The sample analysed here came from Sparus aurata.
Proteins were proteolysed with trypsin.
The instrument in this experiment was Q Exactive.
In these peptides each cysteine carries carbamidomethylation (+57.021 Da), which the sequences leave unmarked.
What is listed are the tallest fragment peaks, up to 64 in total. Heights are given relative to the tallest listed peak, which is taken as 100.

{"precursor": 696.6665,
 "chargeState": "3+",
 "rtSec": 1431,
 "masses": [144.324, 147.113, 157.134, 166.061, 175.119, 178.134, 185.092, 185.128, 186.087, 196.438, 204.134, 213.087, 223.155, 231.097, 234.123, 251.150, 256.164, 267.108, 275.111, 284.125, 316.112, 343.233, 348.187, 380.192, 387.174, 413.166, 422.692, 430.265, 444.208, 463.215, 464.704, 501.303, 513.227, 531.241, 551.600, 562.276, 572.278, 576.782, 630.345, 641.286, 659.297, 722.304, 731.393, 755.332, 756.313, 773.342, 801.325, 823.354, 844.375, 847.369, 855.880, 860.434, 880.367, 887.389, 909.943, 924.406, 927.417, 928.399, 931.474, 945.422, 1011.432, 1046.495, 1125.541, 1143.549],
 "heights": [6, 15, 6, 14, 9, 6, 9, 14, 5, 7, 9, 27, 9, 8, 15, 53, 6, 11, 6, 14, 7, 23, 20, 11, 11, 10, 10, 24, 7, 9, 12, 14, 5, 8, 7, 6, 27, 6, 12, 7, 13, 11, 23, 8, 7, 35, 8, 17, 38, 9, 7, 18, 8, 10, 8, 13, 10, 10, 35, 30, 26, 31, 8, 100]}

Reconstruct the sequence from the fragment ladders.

A neutral mass of 2086.978 Da follows from the precursor at m/z 696.6665 with charge 3+.

From the C-terminus, the y series, with water plus one proton (19.018) as its origin:
y1 147.113: +128.095 = K
y3 343.233: +196.120 = a gap (could be P + V, in either order)
y4 430.265: +87.032 = S
y5 501.303: +71.038 = A
y6 630.345: +129.042 = E
y7 731.393: +101.048 = T
y8 860.434: +129.041 = E
y9 931.474: +71.040 = A
y10 1046.495: +115.021 = D
y11 1143.549: +97.054 = P
The last y ion falls 944.44 short of MH+, which corresponds to an unassigned stretch

b ladder as read from the N-terminus, with a proton (1.007) as the base:
b? 444.208: +443.201 = an unassigned stretch
b? 531.241: +87.033 = S
b? 659.297: +128.056 = Q
b? 773.342: +114.045 = N
b? 844.375: +71.033 = A
b? 945.422: +101.047 = T

Combined: [443.201]SQNATPDAETEAS[196.120]K. These steps give only the mass of each gap.

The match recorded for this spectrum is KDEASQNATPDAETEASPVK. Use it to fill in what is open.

The gap of 443.201 is KDEA, calculated 443.202.
The gap of 196.120 is PV, calculated 196.121.
Whole peptide: calculated 2086.965 Da, measured 2086.978.

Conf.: good, 90%
Peak identities:
- y1, 147.113
- int(SP), 185.092
- int(NA), 186.087
- int(PD), 213.087
- int(ET), 231.097
- int(PDA), 284.125
- int(DEA), 316.112
- y3, 343.233
- b7 2+, 387.174
- int(PDAE), 413.166
- b8 2+, 422.692
- y4, 430.265
- b4, 444.208
- b9-NH3 2+, 464.704
- y5, 501.303
- b5-H2O, 513.227
- b5, 531.241
- y11 2+, 572.278
- y6, 630.345
- b6-H2O, 641.286
- b6, 659.297
- y7, 731.393
- b7-H2O, 755.332
- b7-NH3, 756.313
- b7, 773.342
- b8, 844.375
- y8, 860.434
- b9-H2O, 927.417
- b9-NH3, 928.399
- y9, 931.474
- b9, 945.422
- y10, 1046.495
- y11-H2O, 1125.541
- y11, 1143.549